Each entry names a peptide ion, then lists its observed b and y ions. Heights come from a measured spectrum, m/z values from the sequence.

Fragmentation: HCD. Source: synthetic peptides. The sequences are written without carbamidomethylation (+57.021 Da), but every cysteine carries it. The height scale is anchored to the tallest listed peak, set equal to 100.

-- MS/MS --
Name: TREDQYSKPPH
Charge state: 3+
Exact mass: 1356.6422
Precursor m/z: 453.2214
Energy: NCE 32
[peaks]
1008.474 (rel. 3)(b8) 880.380 (rel. 10)(b7) 793.348 (rel. 10)(b6) 728.373 (rel. 4)(y6) 630.284 (rel. 56)(b5) 601.794 (rel. 3)(b10++) 565.309 (rel. 14)(y5) 553.267 (rel. 8)(b9++)
502.226 (rel. 59)(b4) 478.277 (rel. 8)(y4) 387.199 (rel. 3)(b3) 364.690 (rel. 2)(y6++) 350.182 (rel. 100)(y3) 315.646 (rel. 3)(b5++) 283.158 (rel. 2)(y5++) 258.156 (rel. 4)(b2)
253.130 (rel. 27)(y2) 251.616 (rel. 2)(b4++) 175.595 (rel. 1)(y3++) 156.077 (rel. 61)(y1)

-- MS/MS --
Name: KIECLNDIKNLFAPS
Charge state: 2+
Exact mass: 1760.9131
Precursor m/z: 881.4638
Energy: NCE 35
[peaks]
1341.719 (rel. 2)(b11) 1228.635 (rel. 2)(b10) 1114.593 (rel. 4)(b9) 1004.541 (rel. 2)(y9) 986.498 (rel. 19)(b8) 873.413 (rel. 23)(b7) 780.416 (rel. 2)(b13++) 776.430 (rel. 2)(y7)
758.387 (rel. 5)(b6) 671.363 (rel. 5)(b11++) 644.344 (rel. 8)(b5) 614.821 (rel. 9)(b10++) 531.260 (rel. 3)(b4) 371.229 (rel. 7)(b3) 274.140 (rel. 14)(y3) 242.186 (rel. 6)(b2)
203.103 (rel. 100)(y2)

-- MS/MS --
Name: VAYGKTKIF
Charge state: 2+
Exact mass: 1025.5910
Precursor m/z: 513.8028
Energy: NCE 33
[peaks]
927.530 (rel. 40)(y8) 861.519 (rel. 14)(b8) 856.493 (rel. 81)(y7) 748.435 (rel. 25)(b7) 693.429 (rel. 77)(y6) 636.408 (rel. 16)(y5) 620.340 (rel. 14)(b6) 519.293 (rel. 11)(b5)
508.313 (rel. 23)(y4) 464.269 (rel. 74)(y8++) 431.263 (rel. 15)(b8++) 428.750 (rel. 100)(y7++) 407.265 (rel. 14)(y3) 391.198 (rel. 5)(b4) 347.218 (rel. 10)(y6++) 334.176 (rel. 7)(b3)
318.708 (rel. 3)(y5++) 279.170 (rel. 19)(y2) 171.113 (rel. 87)(b2) 166.086 (rel. 70)(y1)

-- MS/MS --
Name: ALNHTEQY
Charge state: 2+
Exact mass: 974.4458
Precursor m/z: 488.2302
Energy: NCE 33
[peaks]
794.379 (rel. 22)(b7) 677.289 (rel. 6)(y5) 666.321 (rel. 37)(b6) 537.278 (rel. 18)(b5) 436.230 (rel. 28)(b4) 333.664 (rel. 2)(b6++) 310.140 (rel. 6)(y2) 299.171 (rel. 8)(b3)
185.128 (rel. 2)(b2) 182.081 (rel. 100)(y1)